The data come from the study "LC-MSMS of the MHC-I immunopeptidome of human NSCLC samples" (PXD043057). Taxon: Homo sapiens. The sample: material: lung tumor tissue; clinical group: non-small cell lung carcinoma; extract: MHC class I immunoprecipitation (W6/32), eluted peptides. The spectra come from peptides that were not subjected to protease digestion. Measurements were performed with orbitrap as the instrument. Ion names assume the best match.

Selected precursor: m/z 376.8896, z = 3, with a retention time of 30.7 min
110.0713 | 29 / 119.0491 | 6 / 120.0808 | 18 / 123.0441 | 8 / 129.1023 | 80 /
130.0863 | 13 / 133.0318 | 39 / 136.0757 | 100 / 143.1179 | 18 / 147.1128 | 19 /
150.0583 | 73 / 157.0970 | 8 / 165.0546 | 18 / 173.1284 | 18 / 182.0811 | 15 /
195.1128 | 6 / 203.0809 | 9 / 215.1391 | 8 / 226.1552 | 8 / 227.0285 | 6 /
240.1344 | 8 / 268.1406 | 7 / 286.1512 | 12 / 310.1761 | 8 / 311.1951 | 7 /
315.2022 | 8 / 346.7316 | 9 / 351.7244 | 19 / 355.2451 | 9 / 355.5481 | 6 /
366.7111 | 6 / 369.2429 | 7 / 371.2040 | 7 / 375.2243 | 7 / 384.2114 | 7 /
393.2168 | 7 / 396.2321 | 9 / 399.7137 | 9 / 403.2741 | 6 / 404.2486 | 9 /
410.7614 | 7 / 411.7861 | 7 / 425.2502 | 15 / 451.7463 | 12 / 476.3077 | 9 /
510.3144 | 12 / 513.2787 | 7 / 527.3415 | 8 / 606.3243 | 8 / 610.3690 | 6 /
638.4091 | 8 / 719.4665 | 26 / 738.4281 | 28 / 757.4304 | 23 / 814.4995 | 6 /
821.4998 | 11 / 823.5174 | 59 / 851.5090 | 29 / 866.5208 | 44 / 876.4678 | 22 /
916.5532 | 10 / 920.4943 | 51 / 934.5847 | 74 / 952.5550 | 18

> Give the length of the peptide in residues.
9 amino acid residues.

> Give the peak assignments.
150.0583 (y(1)), 310.1761 (y(5)++), 510.3144 (b(4)), 638.4091 (b(5)), 369.2429 (b(6)++), 866.5208 (b(7)), 240.1344 (b(2)-NH3), 120.0808 (b(2)-H2O++), 396.2321 (b(3)-NH3), 311.1951 (b(5)-NH3++), 719.4665 (b(6)-H2O), 425.2502 (b(7)-NH3++)

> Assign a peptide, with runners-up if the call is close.
KQRPKVELM [99%]

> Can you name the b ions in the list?
b4, b5, b6 and b7.